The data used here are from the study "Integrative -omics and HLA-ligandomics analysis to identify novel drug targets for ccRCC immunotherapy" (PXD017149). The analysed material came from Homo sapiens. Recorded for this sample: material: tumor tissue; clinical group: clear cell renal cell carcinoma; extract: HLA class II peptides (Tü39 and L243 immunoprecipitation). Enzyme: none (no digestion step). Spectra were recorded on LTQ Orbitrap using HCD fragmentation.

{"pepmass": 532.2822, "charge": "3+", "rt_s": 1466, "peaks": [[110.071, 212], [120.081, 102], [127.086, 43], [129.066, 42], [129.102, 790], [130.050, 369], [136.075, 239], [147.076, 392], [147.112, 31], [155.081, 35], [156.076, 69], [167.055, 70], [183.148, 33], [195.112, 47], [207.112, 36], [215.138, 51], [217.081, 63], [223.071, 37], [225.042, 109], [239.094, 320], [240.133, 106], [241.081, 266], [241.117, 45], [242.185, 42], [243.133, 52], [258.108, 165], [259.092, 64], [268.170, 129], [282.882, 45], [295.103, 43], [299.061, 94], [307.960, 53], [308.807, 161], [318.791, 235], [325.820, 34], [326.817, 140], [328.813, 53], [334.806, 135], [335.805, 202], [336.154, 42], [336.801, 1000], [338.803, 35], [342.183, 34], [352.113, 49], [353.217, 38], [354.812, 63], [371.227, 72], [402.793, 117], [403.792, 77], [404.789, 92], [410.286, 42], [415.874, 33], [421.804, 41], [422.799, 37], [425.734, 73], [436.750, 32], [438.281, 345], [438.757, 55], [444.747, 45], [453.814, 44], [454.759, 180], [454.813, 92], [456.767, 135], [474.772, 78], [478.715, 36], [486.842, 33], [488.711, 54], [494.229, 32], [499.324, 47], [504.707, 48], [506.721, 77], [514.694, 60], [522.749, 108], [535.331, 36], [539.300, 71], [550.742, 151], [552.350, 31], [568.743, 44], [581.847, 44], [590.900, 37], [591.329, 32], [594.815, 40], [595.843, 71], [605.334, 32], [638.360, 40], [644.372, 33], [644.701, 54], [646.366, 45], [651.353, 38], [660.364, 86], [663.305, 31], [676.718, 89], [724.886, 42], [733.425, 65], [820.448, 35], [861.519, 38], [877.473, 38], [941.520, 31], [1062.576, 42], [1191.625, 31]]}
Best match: KELKAYKSELEEQ, very high, 99%
Mods: none; Monoisotopic mass: 1593.8250 Da; Error: -0.1 ppm; Share of listed intensity explained: 21%; Cleavages seen: 8 of 12; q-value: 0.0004; Protein: Apolipoprotein E (APOE, P02649); Residues: 87-99; Protein's organism: Homo sapiens
Peak assignments: [(147.076, "y1+"), (130.050, "y1-NH3+"), (136.075, "immonium Y"), (258.108, "y2-H2O+"), (240.133, "b2-H2O+"), (660.364, "b11++"), (371.227, "b3+"), (595.843, "b10++"), (539.300, "b9++"), (733.425, "b6+"), (259.092, "y2-NH3+"), (499.324, "b4+"), (241.117, "b2-NH3+"), (129.066, "y1-H2O+"), (724.886, "b12++"), (651.353, "b11-H2O++"), (353.217, "b3-H2O+"), (861.519, "b7+"), (552.350, "b5-H2O+")]